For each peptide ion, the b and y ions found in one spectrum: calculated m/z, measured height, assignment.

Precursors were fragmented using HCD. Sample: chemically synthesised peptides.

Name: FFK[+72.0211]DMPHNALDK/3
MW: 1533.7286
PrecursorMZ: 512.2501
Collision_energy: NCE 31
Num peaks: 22
147.113 100 y1
262.140 3 y2
295.144 1 b2
349.185 1 y6(2+)
375.224 1 y3
397.711 5 y7(2+)
446.261 1 y4
488.223 1 b7(2+)
495.260 1 b3
520.745 3 y9(2+)
560.304 1 y5
580.763 1 b9(2+)
610.287 1 b4
620.803 5 y10(2+)
694.337 1 y11(2+)
697.363 2 y6
741.328 1 b5
794.416 5 y7
838.380 1 b6
925.456 1 y8
1040.483 2 y9
1160.519 1 b9

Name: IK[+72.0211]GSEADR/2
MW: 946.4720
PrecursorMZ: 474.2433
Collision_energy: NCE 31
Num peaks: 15
175.119 15 y1
290.146 1 y2
314.207 15 b2
361.183 6 y3
371.229 2 b3
387.187 1 b7(2+)
417.701 20 y7(2+)
458.261 1 b4
490.226 3 y4
577.258 8 y5
587.304 1 b5
634.279 100 y6
658.341 1 b6
773.368 1 b7
834.395 39 y7

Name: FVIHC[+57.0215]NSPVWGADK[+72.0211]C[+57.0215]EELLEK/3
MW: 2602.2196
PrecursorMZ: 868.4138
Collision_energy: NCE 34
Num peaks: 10
147.113 100 y1
247.144 28 b2
276.155 72 y2
389.239 61 y3
497.287 33 b4
502.324 52 y4
631.366 45 y5
760.409 59 y6
1297.615 30 b11
1363.641 50 y11

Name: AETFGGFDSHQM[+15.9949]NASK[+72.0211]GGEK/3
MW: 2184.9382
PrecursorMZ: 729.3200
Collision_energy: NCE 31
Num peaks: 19
147.113 64 y1
201.087 100 b2
276.155 9 y2
302.135 39 b3
390.198 10 y4
569.264 16 y10(2+)
590.314 20 y5
677.346 24 y6
681.309 21 y12(2+)
748.384 2 y7
812.357 10 y14(2+)
862.427 8 y8
869.378 78 y16(2+)
912.373 1 b9
927.392 2 b17(2+)
942.913 26 y17(2+)
1009.462 11 y9
1137.521 2 y10
1274.579 1 y11

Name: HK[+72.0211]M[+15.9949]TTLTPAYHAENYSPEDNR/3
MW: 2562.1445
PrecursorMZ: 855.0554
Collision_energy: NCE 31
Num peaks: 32
175.119 100 y1
289.162 33 y2
338.182 45 b2
404.189 4 y3
451.226 5 b7(2+)
485.218 4 b3
499.752 1 b8(2+)
535.271 18 b9(2+)
586.265 1 b4
630.284 27 y5
666.284 20 y11(2+)
685.332 25 b11(2+)
717.316 16 y6
720.851 6 b12(2+)
785.372 9 b13(2+)
800.397 2 b6
831.861 11 y14(2+)
842.393 9 b14(2+)
880.380 7 y7
882.385 1 y15(2+)
901.445 17 b7
923.925 14 b15(2+)
994.422 13 y8
1039.974 1 y18(2+)
1069.535 4 b9
1080.489 1 b18(2+)
1123.465 10 y9
1138.002 4 b19(2+)
1194.502 38 y10
1232.598 7 b10
1331.561 6 y11
1662.714 3 y14

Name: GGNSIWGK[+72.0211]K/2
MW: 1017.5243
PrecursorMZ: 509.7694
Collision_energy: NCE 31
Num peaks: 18
115.050 14 b2
147.113 31 y1
229.093 16 b3
316.125 19 b4
347.229 11 y2
352.211 1 y5(2+)
395.727 1 y6(2+)
404.250 46 y3
429.209 4 b5
452.748 1 y7(2+)
481.259 6 y8(2+)
590.330 100 y4
615.289 2 b6
672.310 3 b7
703.414 21 y5
790.446 16 y6
872.426 1 b8
904.489 3 y7

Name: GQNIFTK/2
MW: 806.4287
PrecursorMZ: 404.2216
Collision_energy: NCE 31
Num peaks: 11
147.113 52 y1
186.087 64 b2
248.160 57 y2
254.660 1 y4(2+)
300.130 13 b3
395.229 80 y3
413.214 2 b4
508.313 17 y4
560.283 1 b5
622.356 100 y5
661.330 3 b6

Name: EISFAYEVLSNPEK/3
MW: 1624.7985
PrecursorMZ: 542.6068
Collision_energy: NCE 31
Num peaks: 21
147.113 37 y1
187.108 12 y3(2+)
243.134 21 b2
244.129 1 y4(2+)
276.155 14 y2
287.645 1 y5(2+)
344.187 4 y6(2+)
373.208 100 y3
393.721 3 y7(2+)
487.251 24 y4
548.271 19 b5
574.283 90 y5
575.293 58 y10(2+)
687.367 74 y6
711.335 7 b6
786.436 38 y7
840.377 6 b7
915.478 16 y8
939.446 1 b8
1078.542 2 y9
1149.579 5 y10

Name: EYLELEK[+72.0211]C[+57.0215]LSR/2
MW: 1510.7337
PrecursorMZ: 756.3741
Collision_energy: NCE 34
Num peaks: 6
175.119 93 y1
262.151 41 y2
293.113 100 b2
375.235 27 y3
406.197 26 b3
1137.513 16 b8

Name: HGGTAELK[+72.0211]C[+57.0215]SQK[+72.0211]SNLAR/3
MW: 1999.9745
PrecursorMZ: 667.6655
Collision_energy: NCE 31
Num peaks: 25
175.119 52 y1
195.088 11 b2
246.156 34 y2
252.109 3 b3
280.661 1 y5(2+)
353.157 7 b4
359.240 15 y3
380.719 14 y6(2+)
424.194 14 b5
433.722 27 b8(2+)
444.749 5 y7(2+)
473.283 30 y4
488.265 5 y8(2+)
553.237 47 b6
557.253 1 b10(2+)
560.315 100 y5
666.321 77 b7
721.341 1 b12(2+)
724.880 2 y11(2+)
760.431 60 y6
764.857 1 b13(2+)
866.437 48 b8
878.420 2 b15(2+)
888.490 35 y7
975.522 72 y8

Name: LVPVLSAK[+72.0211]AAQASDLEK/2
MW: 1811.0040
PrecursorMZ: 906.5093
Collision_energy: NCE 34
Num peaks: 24
147.113 22 y1
213.160 20 b2
276.155 13 y2
310.213 79 b3
389.239 14 y3
409.281 6 b4
504.266 14 y4
522.365 3 b5
566.796 3 y10(2+)
591.298 27 y5
602.314 2 y11(2+)
611.364 2 b12(2+)
662.336 40 y6
702.372 3 y13(2+)
790.394 25 y7
800.433 12 y15(2+)
861.431 66 y8
932.468 85 y9
1132.584 60 y10
1203.622 39 y11
1290.654 100 y12
1403.738 56 y13
1502.806 9 y14
1599.859 20 y15

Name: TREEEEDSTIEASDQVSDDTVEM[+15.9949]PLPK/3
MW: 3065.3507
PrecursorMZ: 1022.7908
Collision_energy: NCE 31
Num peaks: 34
147.113 20 y1
244.166 100 y2
357.250 6 y3
454.302 59 y4
601.338 12 y5
645.284 12 b5
695.802 16 b12(2+)
730.380 44 y6
739.318 11 b13(2+)
774.326 12 b6
795.372 2 y14(2+)
829.449 40 y7
860.861 3 b15(2+)
874.406 8 y16(2+)
889.353 21 b7
910.395 14 b16(2+)
930.496 17 y8
938.928 7 y17(2+)
976.385 37 b8
1045.523 10 y9
1068.938 19 b19(2+)
1077.433 27 b9
1160.550 56 y10
1190.517 38 b10
1247.582 79 y11
1319.560 40 b11
1346.651 19 y12
1390.597 14 b12
1474.709 13 y13
1589.736 3 y14
1592.656 4 b14
1676.768 6 y15
1720.714 7 b15
1819.783 3 b16

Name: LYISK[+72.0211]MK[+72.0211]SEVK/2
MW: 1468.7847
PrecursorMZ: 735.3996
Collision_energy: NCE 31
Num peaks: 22
147.113 26 y1
246.181 10 y2
277.155 100 b2
339.197 2 b5(2+)
375.224 14 y3
390.239 7 b3
397.210 6 y6(2+)
462.256 25 y4
477.271 2 b4
497.268 4 y7(2+)
540.784 10 y8(2+)
597.326 4 y9(2+)
662.372 17 y5
678.858 2 y10(2+)
793.412 40 y6
808.427 1 b6
993.529 26 y7
1080.561 91 y8
1095.575 1 b8
1193.645 35 y9
1224.618 1 b9
1356.708 3 y10

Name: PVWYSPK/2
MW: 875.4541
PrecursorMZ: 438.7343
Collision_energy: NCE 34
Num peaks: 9
147.113 24 y1
197.128 32 b2
244.166 100 y2
331.198 73 y3
383.208 9 b3
494.261 22 y4
546.271 4 b4
680.340 46 y5
779.409 32 y6